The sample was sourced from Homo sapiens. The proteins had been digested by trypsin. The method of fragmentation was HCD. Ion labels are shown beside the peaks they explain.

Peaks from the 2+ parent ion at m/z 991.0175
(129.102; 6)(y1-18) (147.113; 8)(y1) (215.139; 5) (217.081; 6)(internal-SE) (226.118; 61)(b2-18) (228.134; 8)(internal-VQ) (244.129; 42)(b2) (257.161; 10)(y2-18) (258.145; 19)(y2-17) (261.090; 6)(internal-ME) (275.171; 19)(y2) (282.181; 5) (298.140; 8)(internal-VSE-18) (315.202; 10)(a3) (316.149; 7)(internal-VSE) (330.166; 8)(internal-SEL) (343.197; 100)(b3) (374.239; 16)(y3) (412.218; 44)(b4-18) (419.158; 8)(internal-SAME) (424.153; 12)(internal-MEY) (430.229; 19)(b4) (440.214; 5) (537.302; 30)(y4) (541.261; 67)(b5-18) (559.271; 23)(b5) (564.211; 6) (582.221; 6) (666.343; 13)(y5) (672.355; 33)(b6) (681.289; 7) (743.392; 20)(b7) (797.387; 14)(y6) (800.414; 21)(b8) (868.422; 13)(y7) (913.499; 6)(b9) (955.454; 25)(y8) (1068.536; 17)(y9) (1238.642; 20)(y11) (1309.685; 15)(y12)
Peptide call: (+43.01)-SIVSELAGLLSAMEYVQK (confident)
Modified residues: carbamylation on the N-terminus | Molecular formula: C87H145N21O29S | From protein: Signal transducer and activator of transcription 3 (STAT3, P40763) | Location: 216-233 | Species: Homo sapiens | Stretches of unproven order: S1-I2